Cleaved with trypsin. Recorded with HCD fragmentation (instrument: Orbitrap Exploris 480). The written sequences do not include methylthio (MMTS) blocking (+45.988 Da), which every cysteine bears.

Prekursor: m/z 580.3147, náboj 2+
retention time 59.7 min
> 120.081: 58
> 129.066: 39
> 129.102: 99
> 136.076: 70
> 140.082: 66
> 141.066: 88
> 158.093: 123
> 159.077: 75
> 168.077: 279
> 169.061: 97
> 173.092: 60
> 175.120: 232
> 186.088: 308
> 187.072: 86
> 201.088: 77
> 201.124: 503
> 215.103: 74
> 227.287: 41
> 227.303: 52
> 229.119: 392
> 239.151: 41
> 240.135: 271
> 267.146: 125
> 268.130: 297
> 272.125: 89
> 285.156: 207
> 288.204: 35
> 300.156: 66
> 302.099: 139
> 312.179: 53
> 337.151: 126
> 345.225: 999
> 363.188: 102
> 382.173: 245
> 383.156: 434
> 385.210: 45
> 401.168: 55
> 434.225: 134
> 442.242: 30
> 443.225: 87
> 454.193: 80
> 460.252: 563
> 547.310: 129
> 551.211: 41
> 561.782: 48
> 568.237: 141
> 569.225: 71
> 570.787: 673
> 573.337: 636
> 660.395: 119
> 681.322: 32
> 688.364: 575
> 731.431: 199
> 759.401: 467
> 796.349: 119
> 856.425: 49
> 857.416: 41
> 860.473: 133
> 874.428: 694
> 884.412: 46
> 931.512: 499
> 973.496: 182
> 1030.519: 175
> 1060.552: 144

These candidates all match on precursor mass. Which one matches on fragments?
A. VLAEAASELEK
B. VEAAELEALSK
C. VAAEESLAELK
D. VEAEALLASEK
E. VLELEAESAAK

The answer is VEAEALLASEK, option D. Ion types: b and y; matched: 1 for A, 7 for B, 2 for C, 10 for D and 1 for E.

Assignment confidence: 99%
Fragment ions: [(201.124, "a2"), (931.512, "y9"), (229.119, "b2"), (731.431, "y7"), (1060.552, "y10"), (434.225, "y4"), (860.473, "y8"), (547.310, "y5"), (660.395, "y6"), (363.188, "y3"), (129.102, "y1-H2O"), (300.156, "b3")]